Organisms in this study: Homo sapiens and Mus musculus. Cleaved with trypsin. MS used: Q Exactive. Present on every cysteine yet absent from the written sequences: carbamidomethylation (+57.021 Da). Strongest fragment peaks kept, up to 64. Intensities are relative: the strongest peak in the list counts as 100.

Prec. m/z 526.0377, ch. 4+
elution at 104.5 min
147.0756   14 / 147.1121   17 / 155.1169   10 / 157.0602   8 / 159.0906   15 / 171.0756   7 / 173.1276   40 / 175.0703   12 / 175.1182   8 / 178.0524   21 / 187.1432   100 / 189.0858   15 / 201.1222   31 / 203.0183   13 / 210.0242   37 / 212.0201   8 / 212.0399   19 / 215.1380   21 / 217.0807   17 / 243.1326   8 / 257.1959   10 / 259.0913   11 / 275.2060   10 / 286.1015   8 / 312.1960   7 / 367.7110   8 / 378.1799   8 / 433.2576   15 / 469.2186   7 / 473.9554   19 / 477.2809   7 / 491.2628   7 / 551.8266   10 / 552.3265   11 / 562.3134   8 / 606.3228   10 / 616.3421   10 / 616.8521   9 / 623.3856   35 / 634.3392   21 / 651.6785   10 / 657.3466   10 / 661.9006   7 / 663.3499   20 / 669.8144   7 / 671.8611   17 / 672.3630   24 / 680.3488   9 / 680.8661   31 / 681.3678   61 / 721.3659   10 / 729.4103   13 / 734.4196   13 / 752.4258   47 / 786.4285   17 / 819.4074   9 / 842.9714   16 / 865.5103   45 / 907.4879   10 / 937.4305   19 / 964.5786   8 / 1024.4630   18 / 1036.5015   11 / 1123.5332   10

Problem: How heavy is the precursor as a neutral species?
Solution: Neutral mass: 2100.122 Da; formula: (m/z − 1.00728) × 4.

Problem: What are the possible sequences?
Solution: LSSELNHVQEVLEGYKKK
How sure: 99%

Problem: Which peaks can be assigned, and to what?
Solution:
147.1121	y1 +K
275.2060	y2 +K
623.3856	y5 +GYK
312.1960	y5++
752.4258	y6 +E
865.5103	y7 +L
433.2576	y7++
964.5786	y8 +V
729.4103	y12++
786.4285	y13++ +N
842.9714	y14++ +L
562.3134	y14+++
907.4879	y15++ +E
634.3392	y16+++ +S
663.3499	y17+++ +S
201.1222	b2 +LS
257.1959	y2-H2O
734.4196	y6-H2O
367.7110	y6-H2O++
173.1276	a2
477.2809	int GYKK

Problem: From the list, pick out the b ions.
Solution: b2.